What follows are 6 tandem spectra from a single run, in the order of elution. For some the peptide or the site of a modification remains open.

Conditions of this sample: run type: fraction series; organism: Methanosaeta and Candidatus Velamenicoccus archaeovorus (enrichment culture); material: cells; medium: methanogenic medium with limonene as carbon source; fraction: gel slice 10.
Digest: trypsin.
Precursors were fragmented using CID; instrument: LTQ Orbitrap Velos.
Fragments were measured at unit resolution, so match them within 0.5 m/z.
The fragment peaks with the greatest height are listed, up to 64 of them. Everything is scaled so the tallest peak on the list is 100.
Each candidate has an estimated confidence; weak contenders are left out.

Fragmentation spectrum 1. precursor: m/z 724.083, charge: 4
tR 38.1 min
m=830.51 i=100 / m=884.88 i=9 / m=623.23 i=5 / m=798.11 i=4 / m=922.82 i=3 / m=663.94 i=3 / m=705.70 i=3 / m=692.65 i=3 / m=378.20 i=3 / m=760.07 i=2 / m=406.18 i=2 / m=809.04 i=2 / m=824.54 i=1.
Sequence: GANYPNYAM[Oxidation]NVGHQGEYAGITSAAHAGR, probability 60%; another sequence or form, probability 40%
Assignments: 705.70 y21+++, 760.07 y22+++, 830.51 y24+++, 884.88 y25+++, 406.18 b4, 378.20 a4

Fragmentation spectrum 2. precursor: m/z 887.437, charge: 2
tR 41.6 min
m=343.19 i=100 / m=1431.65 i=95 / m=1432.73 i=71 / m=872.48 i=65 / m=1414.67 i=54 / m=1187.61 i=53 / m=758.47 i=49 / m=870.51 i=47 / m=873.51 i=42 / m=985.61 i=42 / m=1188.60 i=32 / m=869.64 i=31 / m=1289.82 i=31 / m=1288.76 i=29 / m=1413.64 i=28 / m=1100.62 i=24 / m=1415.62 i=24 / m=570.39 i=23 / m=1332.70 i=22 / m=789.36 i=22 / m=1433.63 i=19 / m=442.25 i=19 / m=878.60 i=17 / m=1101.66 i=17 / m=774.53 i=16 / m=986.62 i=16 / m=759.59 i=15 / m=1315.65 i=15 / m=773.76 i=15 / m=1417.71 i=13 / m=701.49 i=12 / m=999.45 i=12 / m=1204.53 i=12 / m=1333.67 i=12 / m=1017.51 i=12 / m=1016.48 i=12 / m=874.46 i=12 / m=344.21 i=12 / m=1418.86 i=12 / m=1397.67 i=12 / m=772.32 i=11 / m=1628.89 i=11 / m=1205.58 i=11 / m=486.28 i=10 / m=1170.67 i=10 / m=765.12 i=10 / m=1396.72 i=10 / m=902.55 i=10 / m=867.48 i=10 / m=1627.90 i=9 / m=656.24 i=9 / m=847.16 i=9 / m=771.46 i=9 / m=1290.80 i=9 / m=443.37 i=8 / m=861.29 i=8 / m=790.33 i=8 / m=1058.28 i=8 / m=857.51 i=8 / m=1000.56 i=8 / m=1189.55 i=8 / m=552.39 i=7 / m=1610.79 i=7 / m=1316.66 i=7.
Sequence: INEETSDLNGMQVPVK, probability 99%
Assignments: 343.19 y3, 442.25 y4, 570.39 y5, 701.49 y6, 758.47 y7, 872.48 y8, 985.61 y9, 1100.62 y10, 1187.61 y11, 1288.76 y12, 1417.71 y13, 486.28 b4, 789.36 b7, 902.55 b8, 1016.48 b9, 1204.53 b11, 1332.70 b12, 1431.65 b13, 1627.90 b15, 552.39 y5-H2O, 1170.67 y11-NH3, 656.24 b6-H2O, 771.46 b7-H2O, 772.32 b7-NH3, 999.45 b9-NH3, 1315.65 b12-NH3, 1413.64 b13-H2O, 1414.67 b13-NH3, 1610.79 b15-NH3, 878.60 precursor-H2O++, 759.59 y7 M+1, 790.33 b7 M+1, 873.51 y8 M+1, 986.62 y9 M+1, 1000.56 b9-NH3 M+1, 1101.66 y10 M+1, 1188.60 y11 M+1, 1205.58 b11 M+1, 1316.66 b12-NH3 M+1, 1333.67 b12 M+1, 1415.62 b13-NH3 M+1, 1418.86 y13 M+1, 1432.73 b13 M+1, 1628.89 b15 M+1

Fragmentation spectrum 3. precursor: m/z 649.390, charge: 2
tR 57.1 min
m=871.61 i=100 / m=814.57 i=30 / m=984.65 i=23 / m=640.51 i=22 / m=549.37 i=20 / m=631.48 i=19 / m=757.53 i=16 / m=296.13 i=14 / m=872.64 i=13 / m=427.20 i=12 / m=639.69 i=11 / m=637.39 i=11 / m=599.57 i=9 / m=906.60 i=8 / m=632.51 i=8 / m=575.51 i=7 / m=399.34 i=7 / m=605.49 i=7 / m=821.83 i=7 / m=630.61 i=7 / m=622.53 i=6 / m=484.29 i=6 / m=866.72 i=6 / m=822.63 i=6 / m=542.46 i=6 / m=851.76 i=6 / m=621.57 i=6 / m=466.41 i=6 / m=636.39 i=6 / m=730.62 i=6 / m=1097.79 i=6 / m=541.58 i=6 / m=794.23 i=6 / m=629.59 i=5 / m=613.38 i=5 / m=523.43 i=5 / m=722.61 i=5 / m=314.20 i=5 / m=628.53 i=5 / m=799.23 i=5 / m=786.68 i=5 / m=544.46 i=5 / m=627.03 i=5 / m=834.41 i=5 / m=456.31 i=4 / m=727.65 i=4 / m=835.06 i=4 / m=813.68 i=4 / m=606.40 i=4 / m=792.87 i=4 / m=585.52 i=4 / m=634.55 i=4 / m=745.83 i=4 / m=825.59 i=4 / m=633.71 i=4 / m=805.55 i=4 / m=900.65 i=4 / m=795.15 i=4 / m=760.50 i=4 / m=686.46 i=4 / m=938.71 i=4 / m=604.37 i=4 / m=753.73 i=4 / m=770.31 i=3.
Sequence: VTIIGPDLKDVK, probability 90%
Assignments: 814.57 y7, 871.61 y8, 984.65 y9, 1097.79 y10, 549.37 y10++, 314.20 b3, 427.20 b4, 484.29 b5, 585.52 y5-NH3, 296.13 b3-H2O, 466.41 b5-H2O, 456.31 a5, 640.51 precursor-H2O++, 872.64 y8 M+1

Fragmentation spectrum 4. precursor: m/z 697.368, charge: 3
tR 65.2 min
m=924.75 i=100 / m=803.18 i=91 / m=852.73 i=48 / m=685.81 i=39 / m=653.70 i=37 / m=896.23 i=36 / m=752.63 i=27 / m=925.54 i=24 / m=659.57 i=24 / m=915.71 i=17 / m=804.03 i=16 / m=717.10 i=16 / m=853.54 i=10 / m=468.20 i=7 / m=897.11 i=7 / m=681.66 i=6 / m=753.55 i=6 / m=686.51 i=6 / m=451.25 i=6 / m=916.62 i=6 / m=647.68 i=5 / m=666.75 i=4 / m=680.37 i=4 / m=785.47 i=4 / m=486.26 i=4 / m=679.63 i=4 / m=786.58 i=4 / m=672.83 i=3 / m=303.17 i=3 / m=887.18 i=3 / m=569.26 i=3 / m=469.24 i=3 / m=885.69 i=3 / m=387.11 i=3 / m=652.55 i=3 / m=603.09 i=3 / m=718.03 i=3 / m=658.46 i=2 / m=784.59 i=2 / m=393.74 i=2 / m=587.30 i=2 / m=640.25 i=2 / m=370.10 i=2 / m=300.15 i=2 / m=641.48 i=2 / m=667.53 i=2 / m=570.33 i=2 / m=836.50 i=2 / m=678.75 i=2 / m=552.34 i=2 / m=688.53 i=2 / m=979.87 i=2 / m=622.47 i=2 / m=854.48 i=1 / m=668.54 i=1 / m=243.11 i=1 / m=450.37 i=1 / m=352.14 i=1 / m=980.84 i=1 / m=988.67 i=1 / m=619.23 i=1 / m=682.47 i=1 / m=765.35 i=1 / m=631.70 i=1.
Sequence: GGQGSVTAAEIIAVAAFEDKR, probability 99%
Assignments: 303.17 y2, 681.66 y12++, 717.10 y13++, 752.63 y14++, 803.18 y15++, 852.73 y16++, 896.23 y17++, 924.75 y18++, 659.57 y19+++, 300.15 b4, 387.11 b5, 587.30 b7, 658.46 b8, 915.71 y18-H2O++, 370.10 b5-NH3, 640.25 b8-H2O

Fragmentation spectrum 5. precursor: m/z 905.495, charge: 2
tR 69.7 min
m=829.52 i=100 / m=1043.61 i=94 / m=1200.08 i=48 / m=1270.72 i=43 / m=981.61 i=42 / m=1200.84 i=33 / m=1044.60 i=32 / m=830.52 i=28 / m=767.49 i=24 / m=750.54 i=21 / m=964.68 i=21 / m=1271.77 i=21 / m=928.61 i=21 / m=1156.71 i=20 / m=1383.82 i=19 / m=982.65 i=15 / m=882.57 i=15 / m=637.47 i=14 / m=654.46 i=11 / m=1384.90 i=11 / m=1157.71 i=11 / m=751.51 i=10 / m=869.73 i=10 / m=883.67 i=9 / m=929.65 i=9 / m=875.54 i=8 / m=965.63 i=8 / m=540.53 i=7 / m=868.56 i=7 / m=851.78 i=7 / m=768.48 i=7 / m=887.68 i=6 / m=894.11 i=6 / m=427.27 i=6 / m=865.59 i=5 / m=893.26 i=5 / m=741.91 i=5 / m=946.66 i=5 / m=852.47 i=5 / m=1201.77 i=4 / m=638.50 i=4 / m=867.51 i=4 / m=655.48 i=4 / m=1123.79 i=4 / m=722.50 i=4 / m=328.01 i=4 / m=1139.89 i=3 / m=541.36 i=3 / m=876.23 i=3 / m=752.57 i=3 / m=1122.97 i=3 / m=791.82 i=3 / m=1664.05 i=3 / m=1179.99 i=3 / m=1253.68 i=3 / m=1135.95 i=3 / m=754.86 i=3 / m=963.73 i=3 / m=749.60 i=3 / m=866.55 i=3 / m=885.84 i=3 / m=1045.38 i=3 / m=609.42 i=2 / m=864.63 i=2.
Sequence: IDVVLNIDVPDEELVK, probability 99%
Assignments: 829.52 y7, 928.61 y8, 1043.61 y9, 1156.71 y10, 1270.72 y11, 1383.82 y12, 741.91 y13++, 427.27 b4, 540.53 b5, 654.46 b6, 767.49 b7, 882.57 b8, 981.61 b9, 1664.05 b15, 1253.68 y11-NH3, 637.47 b6-NH3, 749.60 b7-H2O, 750.54 b7-NH3, 864.63 b8-H2O, 865.59 b8-NH3, 963.73 b9-H2O, 964.68 b9-NH3, 541.36 b5 M+1, 638.50 b6-NH3 M+1, 655.48 b6 M+1, 751.51 b7-NH3 M+1, 768.48 b7 M+1, 830.52 y7 M+1, 866.55 b8-NH3 M+1, 883.67 b8 M+1, 929.65 y8 M+1, 965.63 b9-NH3 M+1, 982.65 b9 M+1, 1044.60 y9 M+1, 1157.71 y10 M+1, 1271.77 y11 M+1, 1384.90 y12 M+1

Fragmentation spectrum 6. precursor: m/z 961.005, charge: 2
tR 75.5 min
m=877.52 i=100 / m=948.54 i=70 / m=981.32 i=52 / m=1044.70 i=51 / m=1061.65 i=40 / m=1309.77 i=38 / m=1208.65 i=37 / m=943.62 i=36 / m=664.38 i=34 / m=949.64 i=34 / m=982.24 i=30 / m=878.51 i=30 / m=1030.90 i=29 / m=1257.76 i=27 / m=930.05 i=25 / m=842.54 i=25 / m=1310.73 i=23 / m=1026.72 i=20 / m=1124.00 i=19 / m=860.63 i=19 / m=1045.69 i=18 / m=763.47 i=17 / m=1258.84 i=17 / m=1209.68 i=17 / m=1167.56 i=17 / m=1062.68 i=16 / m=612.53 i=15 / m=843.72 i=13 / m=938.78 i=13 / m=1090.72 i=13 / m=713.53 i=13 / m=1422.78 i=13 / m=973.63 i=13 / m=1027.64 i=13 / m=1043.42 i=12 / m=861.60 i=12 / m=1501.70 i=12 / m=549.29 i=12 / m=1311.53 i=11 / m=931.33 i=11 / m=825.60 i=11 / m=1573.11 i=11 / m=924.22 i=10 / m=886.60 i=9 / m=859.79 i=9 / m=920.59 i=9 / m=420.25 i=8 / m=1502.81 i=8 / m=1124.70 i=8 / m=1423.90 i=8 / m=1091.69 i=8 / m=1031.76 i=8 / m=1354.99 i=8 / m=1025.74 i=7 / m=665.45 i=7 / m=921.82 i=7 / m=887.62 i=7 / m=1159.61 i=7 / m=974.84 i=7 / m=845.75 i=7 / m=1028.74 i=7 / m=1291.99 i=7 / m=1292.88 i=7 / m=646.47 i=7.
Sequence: NVATLITFLANVDEASSR, probability 99%
Assignments: 420.25 y4, 549.29 y5, 664.38 y6, 763.47 y7, 877.52 y8, 948.54 y9, 1061.65 y10, 1208.65 y11, 1309.77 y12, 1422.78 y13, 612.53 b6, 713.53 b7, 860.63 b8, 973.63 b9, 1044.70 b10, 1257.76 b12, 845.75 y16-H2O++, 842.54 b8-H2O, 1026.72 b10-H2O, 1354.99 b13-H2O, 665.45 y6 M+1, 843.72 b8-H2O M+1, 861.60 b8 M+1, 878.51 y8 M+1, 949.64 y9 M+1, 1045.69 b10 M+1, 1062.68 y10 M+1, 1209.68 y11 M+1, 1258.84 b12 M+1, 1310.73 y12 M+1, 1423.90 y13 M+1